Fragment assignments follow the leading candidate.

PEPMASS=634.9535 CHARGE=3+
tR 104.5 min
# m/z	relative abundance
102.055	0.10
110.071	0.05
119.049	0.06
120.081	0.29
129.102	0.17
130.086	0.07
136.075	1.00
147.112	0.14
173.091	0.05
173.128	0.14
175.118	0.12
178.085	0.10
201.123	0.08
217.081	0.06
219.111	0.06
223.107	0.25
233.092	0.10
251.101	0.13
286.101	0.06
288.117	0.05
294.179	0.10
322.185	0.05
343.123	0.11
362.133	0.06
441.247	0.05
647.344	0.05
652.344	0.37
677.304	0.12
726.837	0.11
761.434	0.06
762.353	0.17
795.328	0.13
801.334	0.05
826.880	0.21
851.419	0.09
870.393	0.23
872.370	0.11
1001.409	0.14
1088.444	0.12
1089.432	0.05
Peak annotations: 147.112 -> y1 +K, 294.179 -> y2 +F, 441.247 -> y3 +F, 652.344 -> y5 +PN, 677.304 -> y11^2+, 726.837 -> y12^2+ +V, 762.353 -> y13^2+ +A, 826.880 -> y14^2+ +E, 870.393 -> y15^2+ +S, 251.101 -> b2 +YS, 129.102 -> y1-18, 130.086 -> y1-17, 233.092 -> b2-18, 362.133 -> b3-18, 223.107 -> a2, 217.081 -> internal SE, 288.117 -> internal SEA, 102.055 -> imm E, 120.081 -> imm F, 136.075 -> imm Y
Call: YSEAVADREDDPNFFK, probability 99%
Mods: none | Formula: C84H119N21O30 | Calculated monoisotopic mass: 1901.8432 Da | Intensity explained: 69% | Bond coverage: 9 of 15 | From protein: Glutamate dehydrogenase 1, mitochondrial (GLUD1, P00367) | Measured neutral mass: 1901.839 Da | Order taken from the database: A6-D11, P12-N13

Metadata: Sample: Homo sapiens. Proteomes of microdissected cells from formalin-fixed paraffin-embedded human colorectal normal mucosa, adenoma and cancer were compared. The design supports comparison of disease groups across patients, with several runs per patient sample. Sample conditions: material: colorectal tissue, microdissected cells (FFPE); clinical group: cancer. Fragmentation was carried out by HCD.